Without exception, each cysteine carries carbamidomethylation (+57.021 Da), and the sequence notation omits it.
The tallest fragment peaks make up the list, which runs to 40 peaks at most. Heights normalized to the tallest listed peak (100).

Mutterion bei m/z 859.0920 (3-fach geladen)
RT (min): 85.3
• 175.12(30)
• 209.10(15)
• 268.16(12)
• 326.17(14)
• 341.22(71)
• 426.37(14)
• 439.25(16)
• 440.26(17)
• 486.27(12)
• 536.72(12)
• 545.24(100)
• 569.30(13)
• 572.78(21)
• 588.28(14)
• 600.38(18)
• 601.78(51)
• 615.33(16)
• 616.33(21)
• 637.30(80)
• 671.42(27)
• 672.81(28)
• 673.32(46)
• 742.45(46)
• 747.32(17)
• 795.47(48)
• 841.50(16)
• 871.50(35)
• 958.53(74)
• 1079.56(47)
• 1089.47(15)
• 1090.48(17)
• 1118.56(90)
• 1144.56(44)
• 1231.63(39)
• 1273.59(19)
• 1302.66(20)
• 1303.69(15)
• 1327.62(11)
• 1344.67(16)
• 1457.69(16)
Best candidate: ANETHGHVGADLAALCSEAALQAIR, 99%
Modifications: only the fixed ones; Mass error: -2.6 ppm; Share of listed intensity explained: 62%; From protein: Transitional endoplasmic reticulum ATPase (VCP, P55072); Protein positions: 400-424; Observed mass: 2574.254 Da; Residues whose order the peaks leave open: A1-H7, V8-D11, L21-I24
Peak labels: 545.24 = b11^2+, 1118.56 = y10, 637.30 = b13^2+, 958.53 = y9, 601.78 = b12^2+, 742.45 = y7, 1231.63 = y11, 871.50 = y8, 175.12 = y1, 672.81 = b14^2+, 671.42 = y6, 616.33 = y11^2+, 1302.66 = y12, 1273.59 = b13, 600.38 = y5, 747.32 = b7, 1090.48 = b11 isotope, 1457.69 = b15, 1089.47 = b11, 536.72 = b11-17^2+, 1327.62 = b14-17

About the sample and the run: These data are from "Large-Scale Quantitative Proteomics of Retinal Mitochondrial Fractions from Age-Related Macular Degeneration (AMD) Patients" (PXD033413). The biological source of the sample is Homo sapiens. Sample conditions: material: retinal pigment epithelium, organelle-enriched fraction; clinical group: early AMD (Minnesota Grading System stage 2). Protease: trypsin. The instrument used was Orbitrap Fusion Lumos.